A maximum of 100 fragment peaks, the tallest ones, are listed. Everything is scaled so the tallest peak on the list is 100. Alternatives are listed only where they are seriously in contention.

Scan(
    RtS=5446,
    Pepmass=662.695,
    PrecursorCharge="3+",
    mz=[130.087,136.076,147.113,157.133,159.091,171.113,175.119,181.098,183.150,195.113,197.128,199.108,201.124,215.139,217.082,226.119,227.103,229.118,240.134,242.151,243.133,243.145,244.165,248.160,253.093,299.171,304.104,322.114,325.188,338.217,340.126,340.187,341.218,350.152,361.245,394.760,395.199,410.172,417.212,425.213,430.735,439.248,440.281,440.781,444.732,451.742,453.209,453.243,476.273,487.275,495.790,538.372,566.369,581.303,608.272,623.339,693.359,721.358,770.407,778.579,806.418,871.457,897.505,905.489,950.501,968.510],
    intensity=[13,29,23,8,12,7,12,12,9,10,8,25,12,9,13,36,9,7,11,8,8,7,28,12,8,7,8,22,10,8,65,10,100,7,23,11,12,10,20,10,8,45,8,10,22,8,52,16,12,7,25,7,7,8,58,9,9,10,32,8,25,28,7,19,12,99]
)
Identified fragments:
ion	m/z
y1 +K	147.113
y2 +T	248.160
y3 +I	361.245
y4 +D	476.273
y5 +F	623.339
y6 +F	770.407
y7 +T	871.457
y8 +P	968.510
b3 +DSH	340.126
b4 +L	453.209
b5 +K	581.303
b7 +PQ	806.418
b8 +V	905.489
b8++	453.243
y1-NH3	130.087
y8-H2O	950.501
b3-H2O	322.114
b7-NH3++	395.199
b8-NH3++	444.732
a4	425.213
internal PT-CO	171.113
internal PT-H2O	181.098
internal IT-H2O	197.128
internal PT	199.108
internal DI-CO	201.124
internal IT	215.139
internal PQ	226.119
internal DI	229.118
internal PQV	325.188
internal QVL	341.218
internal FFD	410.172
internal PTFFD	608.272
internal PTFFDI	721.358
Interpretation: DSHLKPQVLPTFFDITK
Certainty: 99%
Close rivals: nothing close
Mods: none | Explained intensity: 68% | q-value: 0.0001 | Taxon: Cajanus cajan | Order taken from the database: D1-H3, P6-Q7

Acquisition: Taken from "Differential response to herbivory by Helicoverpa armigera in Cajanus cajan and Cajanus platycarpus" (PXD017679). Sample: Cajanus cajan. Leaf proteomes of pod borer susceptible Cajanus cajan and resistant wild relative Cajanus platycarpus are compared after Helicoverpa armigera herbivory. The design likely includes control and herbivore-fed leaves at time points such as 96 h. Sample details: material: leaf. The protease here was trypsin. For these measurements the instrument was Q Exactive HF.